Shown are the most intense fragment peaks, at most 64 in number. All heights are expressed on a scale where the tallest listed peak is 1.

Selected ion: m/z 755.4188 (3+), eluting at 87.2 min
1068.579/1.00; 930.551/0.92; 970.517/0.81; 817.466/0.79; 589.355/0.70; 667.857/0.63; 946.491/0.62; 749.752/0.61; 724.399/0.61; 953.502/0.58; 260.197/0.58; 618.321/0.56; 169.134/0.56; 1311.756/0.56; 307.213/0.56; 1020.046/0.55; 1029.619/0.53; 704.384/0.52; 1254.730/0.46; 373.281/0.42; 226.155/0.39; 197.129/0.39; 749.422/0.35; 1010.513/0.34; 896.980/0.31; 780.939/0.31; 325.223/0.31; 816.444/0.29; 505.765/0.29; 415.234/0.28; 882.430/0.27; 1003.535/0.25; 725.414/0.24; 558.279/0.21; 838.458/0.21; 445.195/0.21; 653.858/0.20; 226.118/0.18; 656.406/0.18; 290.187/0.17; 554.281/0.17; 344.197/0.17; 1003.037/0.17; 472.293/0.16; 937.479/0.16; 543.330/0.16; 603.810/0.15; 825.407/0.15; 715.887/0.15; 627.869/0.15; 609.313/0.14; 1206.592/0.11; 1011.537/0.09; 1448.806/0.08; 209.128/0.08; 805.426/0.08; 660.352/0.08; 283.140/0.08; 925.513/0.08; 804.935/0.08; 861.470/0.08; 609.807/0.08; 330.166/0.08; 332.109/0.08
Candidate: KPVFAIC(+57.02)HGPQVLIDTDLLK 99%
Elemental formula: C104H170N26O28S
Monoisotopic mass: 2263.2399 Da
Backbone bonds with an ion: 16 of 19
Source protein: Putative cysteine protease YraA (yraA, O06006)
Position in protein: 97-116
Neutral mass: 2263.235 Da
Residues whose order the peaks leave open: P10-Q11, T16-D17, L19-K20
Interpreted peaks:
1068.579/1.00 (y19++); 930.551/0.92 (y8); 970.517/0.81 (y17++); 817.466/0.79 (y7); 589.355/0.70 (y5); 667.857/0.63 (b12++); 946.491/0.62 (b17++); 749.752/0.61 (p-NH3+++); 724.399/0.61 (b13++); 953.502/0.58 (b8); 260.197/0.58 (y2); 618.321/0.56 (b11++); 169.134/0.56 (int. PV-CO); 1311.756/0.56 (y12); 307.213/0.56 (b3-H2O); 1020.046/0.55 (y18++); 1029.619/0.53 (y9); 704.384/0.52 (y6); 1254.730/0.46 (y11); 373.281/0.42 (y3); 226.155/0.39 (b2); 197.129/0.39 (int. PV); 749.422/0.35 (p-H2O+++); 1010.513/0.34 (unknown); 896.980/0.31 (y16++); 780.939/0.31 (b14++); 325.223/0.31 (b3); 816.444/0.29 (b7); 505.765/0.29 (b9++); 415.234/0.28 (int. PVFA); 882.430/0.27 (unknown); 1003.535/0.25 (b18++ M+1); 725.414/0.24 (unknown); 558.279/0.21 (unknown); 838.458/0.21 (b15++); 445.195/0.21 (int. IDTD); 653.858/0.20 (unknown); 226.118/0.18 (int. PQ); 656.406/0.18 (b6); 290.187/0.17 (unknown); 554.281/0.17 (unknown); 344.197/0.17 (int. PVF); 1003.037/0.17 (b18++); 472.293/0.16 (b4); 937.479/0.16 (b17-H2O++); 543.330/0.16 (b5); 603.810/0.15 (unknown); 825.407/0.15 (unknown); 715.887/0.15 (b13-NH3++); 627.869/0.15 (y11++); 609.313/0.14 (b11-H2O++); 1206.592/0.11 (unknown); 1011.537/0.09 (y18-NH3++); 1448.806/0.08 (y13); 209.128/0.08 (b2-NH3); 805.426/0.08 (unknown); 660.352/0.08 (unknown); 283.140/0.08 (int. GPQ); 925.513/0.08 (a8); 804.935/0.08 (unknown); 861.470/0.08 (y15++); 609.807/0.08 (b11-NH3++); 330.166/0.08 (int. IDT); 332.109/0.08 (int. DTD)

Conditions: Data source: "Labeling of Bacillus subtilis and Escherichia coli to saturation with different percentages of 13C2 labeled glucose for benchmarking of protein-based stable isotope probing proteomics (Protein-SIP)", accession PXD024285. The study's record names Escherichia coli and Bacillus subtilis subsp. subtilis 6051-HGW. Sample conditions: strain: ATCC 6051; material: cells; medium: Bacillus minimal medium with glucose; treatment: glucose-2-13C labeling; dose: 0% 13C2 glucose (natural abundance). enzyme=trypsin. Tandem mass spectra were obtained on Q Exactive Plus by means of HCD fragmentation.